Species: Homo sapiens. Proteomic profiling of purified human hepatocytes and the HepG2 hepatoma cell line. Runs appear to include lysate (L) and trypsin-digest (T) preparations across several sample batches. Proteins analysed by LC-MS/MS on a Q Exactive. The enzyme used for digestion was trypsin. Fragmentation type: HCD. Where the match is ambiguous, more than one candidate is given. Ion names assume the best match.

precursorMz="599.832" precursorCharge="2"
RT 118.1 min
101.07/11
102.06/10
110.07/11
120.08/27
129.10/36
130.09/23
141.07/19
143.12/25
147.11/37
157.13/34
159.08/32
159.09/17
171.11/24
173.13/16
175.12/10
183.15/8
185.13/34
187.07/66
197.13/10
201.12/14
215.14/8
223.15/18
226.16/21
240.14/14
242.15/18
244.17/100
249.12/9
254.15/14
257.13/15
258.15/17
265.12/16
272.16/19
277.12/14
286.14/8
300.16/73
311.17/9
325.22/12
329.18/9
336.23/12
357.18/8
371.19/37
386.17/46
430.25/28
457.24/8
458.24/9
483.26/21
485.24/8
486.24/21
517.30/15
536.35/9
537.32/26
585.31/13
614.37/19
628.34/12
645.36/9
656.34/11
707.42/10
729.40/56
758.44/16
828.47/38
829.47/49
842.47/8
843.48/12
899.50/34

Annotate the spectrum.
mz,ion
147.11,y(1) +K
244.17,y(2) +P
430.25,y(3) +W
614.37,y(5) +AL
729.40,y(6) +N[Deamidated]
828.47,y(7) +V
899.50,y(8) +A
187.07,b(2) +GE
300.16,b(3) +I
371.19,b(4) +A
129.10,y(1)-H2O
130.09,y(1)-NH3
226.16,y(2)-H2O
159.08,a(2)
272.16,a(3)
143.12,int. AV-CO
157.13,int. IA-CO
171.11,int. AV
185.13,int. IA
286.14,int. AVN[Deamidated]
357.18,int. AVN[Deamidated]A
486.24,int. N[Deamidated]ALW
102.06,immonium E
159.09,immonium W

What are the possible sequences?
GEIAVN[Deamidated]ALWPK
Confidence: 99%

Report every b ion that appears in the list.
b2, b3 and b4.

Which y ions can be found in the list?
y1, y2, y3, y5, y6, y7 and y8.